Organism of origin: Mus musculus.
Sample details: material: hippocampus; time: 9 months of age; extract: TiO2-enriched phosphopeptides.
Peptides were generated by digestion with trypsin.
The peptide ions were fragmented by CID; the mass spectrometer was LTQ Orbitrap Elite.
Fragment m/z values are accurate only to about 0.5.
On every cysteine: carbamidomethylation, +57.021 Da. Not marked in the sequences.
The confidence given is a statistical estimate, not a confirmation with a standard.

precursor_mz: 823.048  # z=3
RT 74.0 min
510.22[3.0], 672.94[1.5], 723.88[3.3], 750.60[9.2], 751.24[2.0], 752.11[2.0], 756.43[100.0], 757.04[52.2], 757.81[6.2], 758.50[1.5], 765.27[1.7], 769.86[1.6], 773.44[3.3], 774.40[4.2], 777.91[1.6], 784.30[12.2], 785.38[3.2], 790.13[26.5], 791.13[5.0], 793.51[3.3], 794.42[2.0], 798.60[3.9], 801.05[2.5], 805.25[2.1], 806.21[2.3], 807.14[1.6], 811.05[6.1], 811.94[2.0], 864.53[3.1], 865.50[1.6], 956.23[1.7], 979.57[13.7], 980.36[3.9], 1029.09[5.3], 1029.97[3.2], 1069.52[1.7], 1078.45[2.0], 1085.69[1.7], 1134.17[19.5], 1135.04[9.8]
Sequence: AEPLVTETDS(ph)PVEVFRDEPEK
P(correct): 90%
Modifications: phosphorylation on S10 | Calculated mass: 2466.1203 Da | Source protein: Neurensin-2 (Nrsn2, Q5HZK2) | Observed mass: 2466.122 Da
Fragment annotation:
750.60  y19-H2O+++
756.43  y12++
773.44  y6
774.40  b14++
864.53  y14++
979.57  y16++
1029.09  y17++
1134.17  y19++